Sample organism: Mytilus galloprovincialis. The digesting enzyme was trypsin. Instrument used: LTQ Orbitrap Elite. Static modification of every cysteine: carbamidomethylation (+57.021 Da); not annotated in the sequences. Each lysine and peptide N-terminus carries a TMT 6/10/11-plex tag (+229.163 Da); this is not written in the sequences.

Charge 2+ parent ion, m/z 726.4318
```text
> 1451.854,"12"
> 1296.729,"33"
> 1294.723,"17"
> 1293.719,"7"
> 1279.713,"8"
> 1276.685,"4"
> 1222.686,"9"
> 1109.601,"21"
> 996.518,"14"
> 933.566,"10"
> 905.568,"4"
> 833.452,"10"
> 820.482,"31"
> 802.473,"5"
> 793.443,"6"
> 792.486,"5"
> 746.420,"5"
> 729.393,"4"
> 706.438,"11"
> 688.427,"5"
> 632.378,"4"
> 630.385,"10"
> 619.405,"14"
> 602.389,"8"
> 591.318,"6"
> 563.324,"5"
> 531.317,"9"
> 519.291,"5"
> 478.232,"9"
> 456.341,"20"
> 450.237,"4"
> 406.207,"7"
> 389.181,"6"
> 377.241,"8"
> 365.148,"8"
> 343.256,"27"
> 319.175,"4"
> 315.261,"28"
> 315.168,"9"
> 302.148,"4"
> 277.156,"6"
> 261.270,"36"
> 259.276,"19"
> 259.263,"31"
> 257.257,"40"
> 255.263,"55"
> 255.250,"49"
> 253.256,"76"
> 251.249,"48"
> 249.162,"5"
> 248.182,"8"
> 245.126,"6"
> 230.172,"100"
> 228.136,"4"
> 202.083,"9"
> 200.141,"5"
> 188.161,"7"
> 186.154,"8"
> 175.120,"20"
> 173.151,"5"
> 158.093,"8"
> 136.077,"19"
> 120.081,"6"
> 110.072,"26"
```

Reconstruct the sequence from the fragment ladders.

The neutral mass calculated from the precursor m/z 726.4318 and charge 2+ is 1450.849 Da.

From a start of water plus a proton (19.018), the y ions read from the C-terminal end:
y1 175.120: +156.102 = R
y3 319.175: +144.055 = possibly G + S
y4 406.207: +87.032 = S
y5 519.291: +113.084 = L/I
y6 632.378: +113.087 = L/I
y7 746.420: +114.042 = N
y8 833.452: +87.032 = S
y9 996.518: +163.066 = Y
y10 1109.601: +113.083 = L/I
From the end of the y ladder to the whole peptide (MH+): 342.26 = L/I with the terminal +229.16

b ions in order from the N-terminus, measured from a proton (1.007):
b1 343.256: +342.249 = L/I with the terminal +229.16
b2 456.341: +113.085 = L/I
b3 619.405: +163.064 = Y
b4 706.438: +87.033 = S
b5 820.482: +114.044 = N
b6 933.566: +113.084 = L/I

Putting the steps together: LLYSNLLS(144.055 Da)R. This is not a full sequence. L is written for L/I.

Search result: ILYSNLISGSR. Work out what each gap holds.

- GS: calculated 144.053, observed 144.055
The whole peptide comes to 1450.835 Da, against 1450.849 measured.

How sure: 0.99
Fragment matches: 136.08 is Imm-Y, 158.09 is y1-NH3, 175.12 is y1, 230.17 is intact tag, 245.13 is y2-NH3, 302.15 is y3-NH3, 315.17 is int SNL, 315.26 is a1, 319.18 is y3, 343.26 is b1, 365.15 is int YSN, 389.18 is y4-NH3, 406.21 is y4, 456.34 is b2, 478.23 is int LYSN, 519.29 is y5, 619.41 is b3, 632.38 is y6, 688.43 is b4-H2O, 706.44 is b4, 729.39 is y7-NH3, 746.42 is y7, 792.49 is a5, 802.47 is b5-H2O, 820.48 is b5, 833.45 is y8, 905.57 is a6, 933.57 is b6, 996.52 is y9, 1109.60 is y10, 1451.85 is p